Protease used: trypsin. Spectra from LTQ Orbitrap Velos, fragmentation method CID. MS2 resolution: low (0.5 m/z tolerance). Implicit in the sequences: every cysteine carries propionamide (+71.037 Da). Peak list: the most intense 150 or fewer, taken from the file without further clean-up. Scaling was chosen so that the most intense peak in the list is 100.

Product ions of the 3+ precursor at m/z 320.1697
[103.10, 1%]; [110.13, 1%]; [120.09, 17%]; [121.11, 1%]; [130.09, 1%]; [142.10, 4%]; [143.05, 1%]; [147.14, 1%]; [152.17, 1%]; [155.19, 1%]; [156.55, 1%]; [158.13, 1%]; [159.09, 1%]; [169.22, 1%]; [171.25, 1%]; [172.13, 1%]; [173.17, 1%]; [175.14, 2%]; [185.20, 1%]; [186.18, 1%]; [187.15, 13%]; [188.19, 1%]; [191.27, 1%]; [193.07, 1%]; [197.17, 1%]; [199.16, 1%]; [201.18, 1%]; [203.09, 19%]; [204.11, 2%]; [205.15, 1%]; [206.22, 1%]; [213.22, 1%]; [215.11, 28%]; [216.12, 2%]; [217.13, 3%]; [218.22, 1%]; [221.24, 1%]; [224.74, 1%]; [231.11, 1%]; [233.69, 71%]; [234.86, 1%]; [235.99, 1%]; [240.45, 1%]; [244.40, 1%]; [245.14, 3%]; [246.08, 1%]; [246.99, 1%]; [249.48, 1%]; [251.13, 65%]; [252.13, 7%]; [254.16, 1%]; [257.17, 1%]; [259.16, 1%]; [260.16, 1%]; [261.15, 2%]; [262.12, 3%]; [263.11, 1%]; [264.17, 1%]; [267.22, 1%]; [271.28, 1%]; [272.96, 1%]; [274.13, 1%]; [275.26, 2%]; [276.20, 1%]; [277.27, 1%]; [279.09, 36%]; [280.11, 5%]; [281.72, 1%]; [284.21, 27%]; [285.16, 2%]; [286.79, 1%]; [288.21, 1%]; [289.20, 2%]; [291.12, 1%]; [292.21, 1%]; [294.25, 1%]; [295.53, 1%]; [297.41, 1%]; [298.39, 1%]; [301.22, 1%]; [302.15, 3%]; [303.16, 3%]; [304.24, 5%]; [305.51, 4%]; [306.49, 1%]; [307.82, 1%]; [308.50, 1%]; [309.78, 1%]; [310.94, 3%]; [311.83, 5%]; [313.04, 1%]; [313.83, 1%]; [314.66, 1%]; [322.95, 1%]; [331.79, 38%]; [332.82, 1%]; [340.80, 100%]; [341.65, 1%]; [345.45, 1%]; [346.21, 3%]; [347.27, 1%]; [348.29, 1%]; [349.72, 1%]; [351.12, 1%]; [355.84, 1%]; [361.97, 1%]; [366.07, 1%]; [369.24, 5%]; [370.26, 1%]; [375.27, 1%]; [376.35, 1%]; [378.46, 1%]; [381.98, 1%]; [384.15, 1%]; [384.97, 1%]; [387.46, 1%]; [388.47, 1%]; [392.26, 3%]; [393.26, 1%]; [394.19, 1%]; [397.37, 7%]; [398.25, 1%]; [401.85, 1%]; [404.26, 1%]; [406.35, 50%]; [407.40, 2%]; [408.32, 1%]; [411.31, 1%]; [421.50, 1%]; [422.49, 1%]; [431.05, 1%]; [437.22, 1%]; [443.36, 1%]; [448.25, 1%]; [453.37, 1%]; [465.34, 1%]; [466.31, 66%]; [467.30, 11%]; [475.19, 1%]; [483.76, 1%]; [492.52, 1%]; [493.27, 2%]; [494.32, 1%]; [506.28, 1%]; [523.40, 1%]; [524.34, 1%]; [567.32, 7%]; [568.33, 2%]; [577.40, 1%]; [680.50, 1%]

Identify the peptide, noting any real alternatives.
FMITPGHR
Reliability: almost certain

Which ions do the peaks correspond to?
120.09 [F immonium] | 175.14 [y(1)] | 233.69 [y(4)++] | 251.13 [a(2)] | 279.09 [b(2)] | 284.21 [y(5)++] | 331.79 [y(6)-H2O++] | 340.80 [y(6)++] | 369.24 [y(3)] | 370.26 [y(3) M+1] | 392.26 [b(3)] | 393.26 [b(3) M+1] | 406.35 [y(7)++] | 466.31 [y(4)] | 467.30 [y(4) M+1] | 567.32 [y(5)] | 568.33 [y(5) M+1]

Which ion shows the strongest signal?
You are looking at y(6)++ at m/z 340.80, which corresponds to the last 6 residues (ITPGHR), charge 2+.

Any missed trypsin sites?
Zero.

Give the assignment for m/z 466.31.
Ion y(4) is the peak at m/z 466.31: the last 4 residues (PGHR), charge 1+.

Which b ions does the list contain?
b2 and b3.